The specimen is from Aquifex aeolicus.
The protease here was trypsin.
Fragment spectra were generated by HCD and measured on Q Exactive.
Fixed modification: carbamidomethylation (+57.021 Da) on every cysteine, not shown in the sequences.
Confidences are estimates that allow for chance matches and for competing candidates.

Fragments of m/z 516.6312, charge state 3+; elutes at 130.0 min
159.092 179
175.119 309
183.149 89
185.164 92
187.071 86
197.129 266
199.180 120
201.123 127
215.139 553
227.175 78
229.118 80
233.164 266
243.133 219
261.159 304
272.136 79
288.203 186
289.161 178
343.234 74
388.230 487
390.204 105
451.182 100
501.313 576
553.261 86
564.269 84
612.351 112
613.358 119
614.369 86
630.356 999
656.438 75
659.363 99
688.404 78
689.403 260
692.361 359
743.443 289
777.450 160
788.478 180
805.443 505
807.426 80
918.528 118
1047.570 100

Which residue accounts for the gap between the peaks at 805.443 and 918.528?
The observed gap, 113.085, agrees with the residue mass of leucine or isoleucine (L/I), 113.084.

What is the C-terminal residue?
Arginine [R].

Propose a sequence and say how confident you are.
KITYGELLELVNR - near certain, 99%

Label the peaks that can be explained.
y5 = 630.356, y4 = 501.313, int(IT) = 215.139, b7 = 805.443, y3 = 388.230, b6 = 692.361, y1 = 175.119, y6 = 743.443, int(IT-H2O) = 197.129, int(EL) = 243.133, y2 = 289.161, a7 = 777.450, int(LL-CO) = 199.180, b8 = 918.528, y5-H2O = 612.351, b9 = 1047.570, int(TYGE) = 451.182, int(GE) = 187.071, y2-NH3 = 272.136, int(LL) = 227.175, b3 = 343.234

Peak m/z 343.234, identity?
m/z 343.234 is identified as b3, representing the first 3 residues (KIT), charge 1+.

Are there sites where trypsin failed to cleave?
Missed cleavage count: 1; located after K1.

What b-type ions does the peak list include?
b3, b6, b7, b8 and b9.

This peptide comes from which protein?
Propionate--CoA ligase (acs, O67872), residues 110 to 122.